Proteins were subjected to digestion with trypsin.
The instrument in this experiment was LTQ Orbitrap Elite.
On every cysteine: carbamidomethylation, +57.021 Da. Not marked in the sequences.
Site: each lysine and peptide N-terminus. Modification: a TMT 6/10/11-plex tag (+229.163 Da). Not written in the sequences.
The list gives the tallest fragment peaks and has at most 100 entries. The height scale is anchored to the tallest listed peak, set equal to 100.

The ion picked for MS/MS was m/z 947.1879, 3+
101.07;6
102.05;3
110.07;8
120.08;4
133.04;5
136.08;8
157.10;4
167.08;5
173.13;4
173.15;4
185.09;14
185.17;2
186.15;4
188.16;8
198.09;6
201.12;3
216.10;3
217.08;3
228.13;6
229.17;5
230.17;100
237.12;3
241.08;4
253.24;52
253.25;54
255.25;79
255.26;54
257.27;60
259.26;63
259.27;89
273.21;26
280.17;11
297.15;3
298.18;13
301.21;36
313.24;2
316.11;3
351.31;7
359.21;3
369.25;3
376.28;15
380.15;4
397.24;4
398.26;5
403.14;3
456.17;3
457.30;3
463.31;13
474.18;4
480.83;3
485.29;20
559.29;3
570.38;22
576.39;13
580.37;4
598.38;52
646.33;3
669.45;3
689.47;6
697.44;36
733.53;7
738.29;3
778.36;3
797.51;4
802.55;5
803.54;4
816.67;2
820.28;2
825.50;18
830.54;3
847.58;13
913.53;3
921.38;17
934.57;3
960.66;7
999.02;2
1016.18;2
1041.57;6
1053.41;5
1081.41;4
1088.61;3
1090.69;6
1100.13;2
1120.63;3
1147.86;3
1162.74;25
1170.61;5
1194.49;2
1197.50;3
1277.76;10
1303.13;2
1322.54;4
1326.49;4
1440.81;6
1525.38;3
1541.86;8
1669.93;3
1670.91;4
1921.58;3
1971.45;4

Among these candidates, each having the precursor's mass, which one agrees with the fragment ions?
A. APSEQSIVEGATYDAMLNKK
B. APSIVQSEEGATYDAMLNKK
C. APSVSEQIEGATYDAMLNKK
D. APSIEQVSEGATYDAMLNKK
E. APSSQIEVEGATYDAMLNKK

Answer B: APSIVQSEEGATYDAMLNKK.

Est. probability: 99%
Assignments:
ion	m/z
intact tag	230.17
b4	598.38
b1	301.21
b5	697.44
a1	273.21
y6	1162.74
a4	570.38
b3	485.29
b6	825.50
y1	376.28
internal PSI	298.18
y3	847.58
internal PSI-H2O	280.17
y7	1277.76
y9	1541.86
imm Y	136.08
y4	960.66
y2	733.53
imm Q	101.07
b8	1041.57
y8	1440.81
b9	1170.61
b2	398.26
a6	797.51
b4-H2O	580.37
internal PSIV	397.24
internal QSEE	474.18
internal TYD	380.15
a3	457.30
imm E	102.05
y11	1669.93
internal SEEG	403.14
a5	669.45
y4^2+	480.83
y3-NH3	830.54
internal EEG	316.11
y14-H2O^2+	999.02